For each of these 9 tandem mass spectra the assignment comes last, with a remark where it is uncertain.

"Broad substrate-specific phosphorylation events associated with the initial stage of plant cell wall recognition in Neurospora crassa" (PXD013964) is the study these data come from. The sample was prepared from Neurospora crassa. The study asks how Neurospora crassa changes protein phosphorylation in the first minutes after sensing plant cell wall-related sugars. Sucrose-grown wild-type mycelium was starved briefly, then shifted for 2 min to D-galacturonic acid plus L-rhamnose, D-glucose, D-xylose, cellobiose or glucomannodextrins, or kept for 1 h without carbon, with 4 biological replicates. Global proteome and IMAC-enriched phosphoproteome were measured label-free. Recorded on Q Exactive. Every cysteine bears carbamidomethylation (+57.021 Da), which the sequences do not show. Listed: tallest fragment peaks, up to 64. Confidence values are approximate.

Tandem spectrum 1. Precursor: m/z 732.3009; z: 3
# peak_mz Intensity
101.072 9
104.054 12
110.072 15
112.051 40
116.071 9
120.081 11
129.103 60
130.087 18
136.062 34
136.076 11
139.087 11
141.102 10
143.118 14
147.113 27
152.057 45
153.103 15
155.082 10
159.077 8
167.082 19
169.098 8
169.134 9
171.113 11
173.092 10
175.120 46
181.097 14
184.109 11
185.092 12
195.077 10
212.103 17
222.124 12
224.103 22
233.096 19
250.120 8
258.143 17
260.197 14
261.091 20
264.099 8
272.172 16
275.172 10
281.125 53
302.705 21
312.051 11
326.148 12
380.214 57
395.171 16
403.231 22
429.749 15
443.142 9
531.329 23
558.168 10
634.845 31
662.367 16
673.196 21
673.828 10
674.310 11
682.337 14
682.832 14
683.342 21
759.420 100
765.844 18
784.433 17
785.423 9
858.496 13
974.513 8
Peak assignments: none
Possible sequences: not identified

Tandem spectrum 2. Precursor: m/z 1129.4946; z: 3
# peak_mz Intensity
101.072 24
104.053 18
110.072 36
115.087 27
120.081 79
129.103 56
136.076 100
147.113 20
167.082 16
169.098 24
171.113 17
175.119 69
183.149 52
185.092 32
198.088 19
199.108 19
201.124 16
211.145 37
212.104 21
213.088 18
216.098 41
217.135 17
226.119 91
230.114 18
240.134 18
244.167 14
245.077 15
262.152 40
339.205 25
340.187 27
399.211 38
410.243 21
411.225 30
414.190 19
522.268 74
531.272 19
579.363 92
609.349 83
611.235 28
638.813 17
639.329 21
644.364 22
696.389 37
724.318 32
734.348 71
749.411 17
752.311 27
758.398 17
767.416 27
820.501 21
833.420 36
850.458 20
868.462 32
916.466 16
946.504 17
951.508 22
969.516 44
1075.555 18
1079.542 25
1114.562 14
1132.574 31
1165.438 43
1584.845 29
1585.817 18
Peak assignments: 175.119: y1 | 262.152: y2 | 399.211: y3 | 609.349: y5 | 696.389: y6 | 767.416: y7 | 868.462: y8 | 969.516: y9 | 1132.574: y10 | 531.272: b5 | 644.364: b6 | 758.398: b7 | 916.466: b9 | 1079.542: b10 | 340.187: y6-NH3 2+ | 749.411: y7-H2O | 850.458: y8-H2O | 951.508: y9-H2O | 1114.562: y10-H2O | 639.329: y11-H2O 2+ | 414.190: b4-H2O | 638.813: b12-H3PO4 2+ | 104.053: imm. M | 110.072: imm. H | 136.076: imm. Y
Possible sequences:
1. RGSMVINTGYNT[Phospho]NMIDDEYYTTASPIHSR, strong
PTMs: phosphorylation on T12
Intensity explained: 39%
Order taken from the database: R1-V5, T8-G9, N11-Y19, P25-I26

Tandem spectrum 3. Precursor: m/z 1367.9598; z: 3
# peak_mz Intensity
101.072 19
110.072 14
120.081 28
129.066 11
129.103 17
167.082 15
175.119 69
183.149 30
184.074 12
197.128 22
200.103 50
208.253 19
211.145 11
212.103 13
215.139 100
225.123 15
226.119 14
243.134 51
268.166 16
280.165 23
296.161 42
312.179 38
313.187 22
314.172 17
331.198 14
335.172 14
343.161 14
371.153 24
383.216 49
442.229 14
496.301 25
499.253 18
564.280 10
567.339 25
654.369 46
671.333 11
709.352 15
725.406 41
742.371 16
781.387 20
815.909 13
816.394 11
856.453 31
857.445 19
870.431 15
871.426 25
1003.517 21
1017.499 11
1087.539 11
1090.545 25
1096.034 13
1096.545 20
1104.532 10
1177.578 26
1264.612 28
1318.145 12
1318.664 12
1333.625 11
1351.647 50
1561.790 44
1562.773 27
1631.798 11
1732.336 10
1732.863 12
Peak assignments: none
Possible sequences: not identified

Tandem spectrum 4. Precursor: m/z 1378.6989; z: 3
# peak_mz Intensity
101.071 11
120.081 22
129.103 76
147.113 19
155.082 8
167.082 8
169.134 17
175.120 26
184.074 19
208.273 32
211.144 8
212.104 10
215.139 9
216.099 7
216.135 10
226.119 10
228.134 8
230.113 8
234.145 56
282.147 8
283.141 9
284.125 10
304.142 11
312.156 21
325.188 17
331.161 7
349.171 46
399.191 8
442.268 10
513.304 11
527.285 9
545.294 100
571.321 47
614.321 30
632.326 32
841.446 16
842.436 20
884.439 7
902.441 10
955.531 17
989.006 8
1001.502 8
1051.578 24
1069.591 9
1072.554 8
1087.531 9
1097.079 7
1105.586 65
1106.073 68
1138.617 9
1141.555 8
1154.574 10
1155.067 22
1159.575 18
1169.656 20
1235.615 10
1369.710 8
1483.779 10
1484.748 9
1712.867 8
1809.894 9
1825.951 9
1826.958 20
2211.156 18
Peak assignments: none
Possible sequences: unassigned

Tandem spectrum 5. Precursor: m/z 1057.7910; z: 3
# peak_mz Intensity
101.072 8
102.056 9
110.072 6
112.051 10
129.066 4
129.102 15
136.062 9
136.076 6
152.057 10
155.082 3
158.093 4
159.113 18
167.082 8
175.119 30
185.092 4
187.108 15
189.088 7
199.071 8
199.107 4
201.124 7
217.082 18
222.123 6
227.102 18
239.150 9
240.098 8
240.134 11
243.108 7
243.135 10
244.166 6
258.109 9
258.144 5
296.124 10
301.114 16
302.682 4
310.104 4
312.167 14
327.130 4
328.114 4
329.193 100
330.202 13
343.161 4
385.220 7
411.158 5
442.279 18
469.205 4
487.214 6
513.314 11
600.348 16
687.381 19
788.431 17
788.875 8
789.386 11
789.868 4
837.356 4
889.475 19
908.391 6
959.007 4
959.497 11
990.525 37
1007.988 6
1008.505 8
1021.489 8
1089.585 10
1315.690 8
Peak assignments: none
Possible sequences: none found

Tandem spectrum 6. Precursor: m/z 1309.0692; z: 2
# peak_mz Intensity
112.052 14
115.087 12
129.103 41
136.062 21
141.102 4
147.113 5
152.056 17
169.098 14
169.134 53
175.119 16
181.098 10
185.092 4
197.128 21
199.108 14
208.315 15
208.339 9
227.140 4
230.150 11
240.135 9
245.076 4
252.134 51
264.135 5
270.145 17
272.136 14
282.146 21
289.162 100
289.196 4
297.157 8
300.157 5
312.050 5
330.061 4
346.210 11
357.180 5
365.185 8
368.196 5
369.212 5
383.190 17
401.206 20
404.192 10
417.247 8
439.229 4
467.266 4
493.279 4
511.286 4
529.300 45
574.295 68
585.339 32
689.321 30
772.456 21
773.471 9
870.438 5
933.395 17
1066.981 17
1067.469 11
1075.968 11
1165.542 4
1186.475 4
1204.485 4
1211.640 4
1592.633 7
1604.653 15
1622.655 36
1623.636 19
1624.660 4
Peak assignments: none
Possible sequences: unassigned

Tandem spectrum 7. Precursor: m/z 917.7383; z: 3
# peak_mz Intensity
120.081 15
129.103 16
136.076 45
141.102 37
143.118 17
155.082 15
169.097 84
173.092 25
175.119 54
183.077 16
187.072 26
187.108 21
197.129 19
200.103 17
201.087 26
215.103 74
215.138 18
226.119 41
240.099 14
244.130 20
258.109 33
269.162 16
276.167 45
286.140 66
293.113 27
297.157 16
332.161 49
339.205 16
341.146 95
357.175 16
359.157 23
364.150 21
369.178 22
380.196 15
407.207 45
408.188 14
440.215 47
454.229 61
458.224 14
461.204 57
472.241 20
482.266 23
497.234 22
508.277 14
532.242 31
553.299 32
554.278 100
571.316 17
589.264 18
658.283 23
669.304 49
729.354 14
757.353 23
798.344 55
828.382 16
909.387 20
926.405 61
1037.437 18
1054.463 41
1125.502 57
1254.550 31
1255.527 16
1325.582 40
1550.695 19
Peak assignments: none
Possible sequences: no confident match

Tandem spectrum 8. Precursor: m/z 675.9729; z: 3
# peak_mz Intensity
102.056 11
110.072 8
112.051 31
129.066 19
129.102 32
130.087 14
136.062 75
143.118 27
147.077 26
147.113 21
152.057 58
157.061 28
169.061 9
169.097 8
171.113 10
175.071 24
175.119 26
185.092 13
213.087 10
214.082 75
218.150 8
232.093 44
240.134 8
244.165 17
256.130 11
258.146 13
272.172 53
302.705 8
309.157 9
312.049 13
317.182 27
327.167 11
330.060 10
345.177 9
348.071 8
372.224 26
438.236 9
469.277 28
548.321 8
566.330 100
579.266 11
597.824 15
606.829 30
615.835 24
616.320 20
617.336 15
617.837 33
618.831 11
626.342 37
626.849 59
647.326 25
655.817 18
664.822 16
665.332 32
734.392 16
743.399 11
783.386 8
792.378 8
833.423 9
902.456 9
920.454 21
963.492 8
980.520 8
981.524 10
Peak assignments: none
Possible sequences: unassigned

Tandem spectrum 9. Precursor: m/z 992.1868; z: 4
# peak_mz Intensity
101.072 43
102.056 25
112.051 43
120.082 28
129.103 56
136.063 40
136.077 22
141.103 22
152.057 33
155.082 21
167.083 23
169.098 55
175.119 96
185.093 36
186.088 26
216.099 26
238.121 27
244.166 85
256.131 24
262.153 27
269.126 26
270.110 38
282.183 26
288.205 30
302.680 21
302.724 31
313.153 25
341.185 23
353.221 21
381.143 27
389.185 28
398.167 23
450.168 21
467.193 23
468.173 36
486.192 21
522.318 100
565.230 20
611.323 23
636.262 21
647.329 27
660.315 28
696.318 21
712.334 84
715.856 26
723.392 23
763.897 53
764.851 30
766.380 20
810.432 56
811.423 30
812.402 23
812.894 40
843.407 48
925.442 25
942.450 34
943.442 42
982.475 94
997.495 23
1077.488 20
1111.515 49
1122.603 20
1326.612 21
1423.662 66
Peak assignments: none
Possible sequences: unknown